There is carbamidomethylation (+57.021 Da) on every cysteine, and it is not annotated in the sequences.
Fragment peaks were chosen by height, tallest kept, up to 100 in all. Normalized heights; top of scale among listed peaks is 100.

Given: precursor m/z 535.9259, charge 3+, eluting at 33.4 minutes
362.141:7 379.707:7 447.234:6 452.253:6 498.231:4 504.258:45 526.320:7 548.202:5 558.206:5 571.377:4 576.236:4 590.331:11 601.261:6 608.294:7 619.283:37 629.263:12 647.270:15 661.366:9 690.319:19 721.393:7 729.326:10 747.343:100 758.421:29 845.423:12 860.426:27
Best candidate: TMEVDAVIGADGANSR
How sure: very high
Lower-ranked matches: none close
Mods: none; Calculated monoisotopic mass: 1604.7464 Da; Bonds covered: 9 of 15; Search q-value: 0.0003; Protein's organism: Arabidopsis thaliana; Precursor neutral mass: 1604.756 Da; Residues whose order the peaks leave open: T1-E3, V4-D5, A13-R16
Explained peaks: y8 at 747.343, y5 at 504.258, y6 at 619.283, y9 at 860.426, y7 at 690.319, b6 at 647.270, b6-H2O at 629.263, y8-H2O at 729.326, b3 at 362.141, y4 at 447.234, b5 at 576.236

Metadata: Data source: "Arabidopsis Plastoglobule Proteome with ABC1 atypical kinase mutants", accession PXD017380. The material is from Arabidopsis thaliana. Experimental condition: strain: Col-0; time: 2.5 weeks growth; medium: soil, 16 hour photoperiod. The enzyme used for digestion was trypsin. MS/MS acquired on Q Exactive.